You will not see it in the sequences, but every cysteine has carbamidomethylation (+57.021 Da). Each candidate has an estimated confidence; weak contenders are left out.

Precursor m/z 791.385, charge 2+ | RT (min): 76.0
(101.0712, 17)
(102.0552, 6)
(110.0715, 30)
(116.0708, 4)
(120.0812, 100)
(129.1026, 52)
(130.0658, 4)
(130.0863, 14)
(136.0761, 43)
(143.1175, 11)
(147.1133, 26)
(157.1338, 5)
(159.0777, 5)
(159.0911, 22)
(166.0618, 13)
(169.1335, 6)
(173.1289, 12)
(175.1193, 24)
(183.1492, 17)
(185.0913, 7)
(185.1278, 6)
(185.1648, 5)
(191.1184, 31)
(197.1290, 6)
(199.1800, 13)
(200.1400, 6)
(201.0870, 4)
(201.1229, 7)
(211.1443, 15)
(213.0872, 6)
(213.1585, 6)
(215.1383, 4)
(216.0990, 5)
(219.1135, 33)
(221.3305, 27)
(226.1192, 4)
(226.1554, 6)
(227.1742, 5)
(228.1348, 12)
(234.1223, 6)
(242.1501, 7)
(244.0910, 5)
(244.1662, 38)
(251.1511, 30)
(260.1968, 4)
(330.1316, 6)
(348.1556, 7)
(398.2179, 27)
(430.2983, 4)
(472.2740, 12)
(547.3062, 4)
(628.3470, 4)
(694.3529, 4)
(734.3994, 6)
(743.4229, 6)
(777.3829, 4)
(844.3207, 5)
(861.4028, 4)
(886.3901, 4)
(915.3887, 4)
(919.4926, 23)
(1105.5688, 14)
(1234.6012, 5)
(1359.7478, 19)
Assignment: FAEEWGQYVDLPK
ID confidence: high, 99%
Could also be: none in contention
PTMs: none; Matched intensity: 57%; Bond coverage: 8 of 12; From protein: Isochorismatase domain-containing protein 1 (ISOC1, Q96CN7); Location: 73-85; Species: Homo sapiens; Observed mass: 1580.755 Da
Peaks accounted for:
m/z 147.1133: y1+
m/z 244.1662: y2+
m/z 472.2740: y4+
m/z 734.3994: y6+
m/z 919.4926: y8+
m/z 1105.5688: y9+
m/z 1234.6012: y10+
m/z 219.1135: b2+
m/z 348.1556: b3+
m/z 129.1026: y1-H2O+
m/z 130.0863: y1-NH3+
m/z 226.1554: y2-H2O+
m/z 191.1184: a2+
m/z 183.1492: internal LP-CO
m/z 201.0870: internal AE
m/z 211.1443: internal LP
m/z 330.1316: internal AEE
m/z 101.0712: imm. Q
m/z 102.0552: imm. E
m/z 120.0812: imm. F
m/z 136.0761: imm. Y
m/z 159.0911: imm. W

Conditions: The sample material stems from Homo sapiens. Sample details: material: liver tissue; method: LC-MS/MS, Q Exactive HF. Fragmented using HCD.